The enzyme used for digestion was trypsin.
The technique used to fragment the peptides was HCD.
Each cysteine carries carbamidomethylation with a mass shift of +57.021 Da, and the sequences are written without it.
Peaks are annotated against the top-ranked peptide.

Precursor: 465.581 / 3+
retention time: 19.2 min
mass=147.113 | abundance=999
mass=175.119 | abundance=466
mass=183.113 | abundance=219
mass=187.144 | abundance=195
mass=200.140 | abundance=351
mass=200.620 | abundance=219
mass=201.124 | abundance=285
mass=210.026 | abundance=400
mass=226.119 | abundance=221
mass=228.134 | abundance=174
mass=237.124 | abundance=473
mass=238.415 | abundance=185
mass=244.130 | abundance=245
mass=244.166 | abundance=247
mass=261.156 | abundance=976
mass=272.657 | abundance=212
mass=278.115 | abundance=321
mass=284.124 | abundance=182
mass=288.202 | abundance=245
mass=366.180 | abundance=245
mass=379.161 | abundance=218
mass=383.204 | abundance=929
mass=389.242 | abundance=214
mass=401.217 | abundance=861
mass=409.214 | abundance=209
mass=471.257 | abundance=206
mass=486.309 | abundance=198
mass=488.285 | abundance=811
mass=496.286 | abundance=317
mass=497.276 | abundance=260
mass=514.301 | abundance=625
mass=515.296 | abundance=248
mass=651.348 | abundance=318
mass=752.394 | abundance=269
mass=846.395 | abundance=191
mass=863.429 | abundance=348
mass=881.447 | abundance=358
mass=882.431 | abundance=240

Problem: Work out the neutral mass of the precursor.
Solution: The calculation (m/z − 1.00728) × 3 returns 1393.721 Da.

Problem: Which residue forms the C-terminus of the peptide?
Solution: K, lysine.

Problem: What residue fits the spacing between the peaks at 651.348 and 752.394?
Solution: The gap equals 101.046 and corresponds to threonine (T), which has a residue mass of 101.048.

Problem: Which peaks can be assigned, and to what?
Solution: 147.11: y1 +K | 261.16: y2 +N | 488.29: y4 +NI | 651.35: y5 +Y | 752.39: y6 +T | 881.45: y7 +E | 401.22: b4 | 514.30: b5 +L | 244.13: y2-NH3 | 471.26: y4-NH3 | 863.43: y7-H2O | 383.20: b4-H2O | 496.29: b5-H2O | 497.28: b5-NH3 | 486.31: a5 | 200.14: internal-NI-CO | 228.13: internal-NI | 278.12: internal-YN | 379.16: internal-TYN

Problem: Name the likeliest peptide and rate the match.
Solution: KGNTLETYNINK
Est. probability: 0.99
Next best: none found